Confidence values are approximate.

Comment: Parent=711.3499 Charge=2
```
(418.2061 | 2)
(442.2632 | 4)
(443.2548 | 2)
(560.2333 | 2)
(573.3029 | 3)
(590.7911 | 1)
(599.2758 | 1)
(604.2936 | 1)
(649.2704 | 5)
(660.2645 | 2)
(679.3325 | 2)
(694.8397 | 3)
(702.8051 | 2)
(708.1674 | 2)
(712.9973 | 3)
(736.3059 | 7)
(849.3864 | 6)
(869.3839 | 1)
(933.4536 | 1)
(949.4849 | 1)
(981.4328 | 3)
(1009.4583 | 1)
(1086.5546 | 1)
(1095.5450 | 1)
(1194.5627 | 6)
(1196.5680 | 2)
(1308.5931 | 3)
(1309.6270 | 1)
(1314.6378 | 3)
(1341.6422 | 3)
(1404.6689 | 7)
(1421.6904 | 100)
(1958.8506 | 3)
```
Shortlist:
#1 INK(hib)MLSC(cam)AGADR 0.90
Modified residues: hydroxyisobutyrylation on K3 and carbamidomethylation on C7
Chemical formula: C57H100N18O20S2
Calculated monoisotopic mass: 1420.6803 Da
Explained intensity: 74%
Cleavages seen: 8 of 11
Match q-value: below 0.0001
Neutral mass: 1420.685 Da
Order not shown by the fragments: G9-R12
Annotation: y4 (418.2061); y6 (649.2704); y7 (736.3059); y8 (849.3864); y10 (1194.5627); y11 (1308.5931); b3 (442.2632); b4 (573.3029); b7 (933.4536); p (1421.6904)

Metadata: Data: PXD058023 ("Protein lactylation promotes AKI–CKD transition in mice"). Organism(s): Mus musculus. Recorded for this sample: material: kidney. Enzyme: trypsin. The instrument was timsTOF Pro. The software merged each recognised isotope cluster into one peak at charge 1.